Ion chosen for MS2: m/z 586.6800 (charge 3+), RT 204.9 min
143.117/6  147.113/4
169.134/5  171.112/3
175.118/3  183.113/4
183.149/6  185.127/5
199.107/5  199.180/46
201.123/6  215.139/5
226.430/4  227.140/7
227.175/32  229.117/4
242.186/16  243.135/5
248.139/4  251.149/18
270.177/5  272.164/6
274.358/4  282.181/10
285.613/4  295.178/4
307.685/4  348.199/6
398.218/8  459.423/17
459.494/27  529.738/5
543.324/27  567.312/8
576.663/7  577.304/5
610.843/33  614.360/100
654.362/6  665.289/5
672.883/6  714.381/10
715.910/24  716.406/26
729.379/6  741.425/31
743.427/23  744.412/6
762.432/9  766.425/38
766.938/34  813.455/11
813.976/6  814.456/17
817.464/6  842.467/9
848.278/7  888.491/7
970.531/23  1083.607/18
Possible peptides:
1) LLTPLHLQIDPTIQR 99%
Molecular formula: C80H136N22O22
Calculated monoisotopic mass: 1757.0200 Da
Precursor mass error: -1.0 ppm
Intensity explained: 54%
Cleavages seen: 9 of 14
Neutral mass: 1757.018 Da
Fragment assignments: 171.11: TP-CO internal | 175.12: y1+ | 199.11: TP internal | 199.18: a2+ | 201.12: ID-CO internal | 215.14: LT internal | 227.18: b2+ | 229.12: ID internal | 251.15: LH internal | 307.69: y5++ | 348.20: PLH internal | 610.84: y10++ | 614.36: y5+ | 715.91: y12++ | 716.41: y12++ isotope | 729.38: y6+ | 766.43: y13++ | 813.98: y14-H2O++ | 814.46: y14-NH3++ | 842.47: y7+ | 970.53: y8+ | 1083.61: y9+

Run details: The biological source of the sample is Homo sapiens. Experimental condition: strain: U2OS; material: whole cell lysate; method: SILAC (light vs heavy arginine), Q Exactive Top10 DDA. The spectra were recorded with HCD fragmentation.